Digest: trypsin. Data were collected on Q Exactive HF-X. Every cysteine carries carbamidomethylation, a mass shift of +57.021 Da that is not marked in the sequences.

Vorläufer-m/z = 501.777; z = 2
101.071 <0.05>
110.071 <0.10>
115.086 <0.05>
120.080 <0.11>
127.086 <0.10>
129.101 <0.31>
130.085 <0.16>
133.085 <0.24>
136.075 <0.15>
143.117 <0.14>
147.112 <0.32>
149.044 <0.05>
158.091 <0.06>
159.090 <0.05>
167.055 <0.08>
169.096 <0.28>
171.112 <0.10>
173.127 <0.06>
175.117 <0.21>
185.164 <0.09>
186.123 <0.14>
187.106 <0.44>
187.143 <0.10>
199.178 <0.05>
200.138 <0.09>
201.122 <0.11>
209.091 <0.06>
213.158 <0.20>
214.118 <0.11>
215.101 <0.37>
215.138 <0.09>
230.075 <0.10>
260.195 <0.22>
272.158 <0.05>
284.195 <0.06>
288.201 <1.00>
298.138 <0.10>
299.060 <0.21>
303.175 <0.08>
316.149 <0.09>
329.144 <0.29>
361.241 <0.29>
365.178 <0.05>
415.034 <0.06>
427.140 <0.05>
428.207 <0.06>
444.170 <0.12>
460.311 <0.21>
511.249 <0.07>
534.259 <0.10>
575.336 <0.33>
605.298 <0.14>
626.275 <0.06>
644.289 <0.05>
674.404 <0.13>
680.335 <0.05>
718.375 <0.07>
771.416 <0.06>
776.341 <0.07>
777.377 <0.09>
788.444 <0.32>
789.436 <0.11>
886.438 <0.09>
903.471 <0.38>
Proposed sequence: VDNVDVTIK
P(correct): 0.90
Alternative assignments: none
Modified residues: none; Molecular formula: C43H75N11O16; Measured neutral mass: 1001.539 Da; Stretches of unproven order: none
Fragment ions: y1-18 at 129.101, y1-17 at 130.085, y1 at 147.112, a2 at 187.106, b2 at 215.101, y2 at 260.195, int(DVT-18) at 298.138, int(DVT) at 316.149, b3 at 329.144, y3 at 361.241, b4 at 428.207, int(DNVD) at 444.170, y4 at 460.311, y5 at 575.336, y6 at 674.404, y7-17 at 771.416, y7 at 788.444, y8-17 at 886.438, y8 at 903.471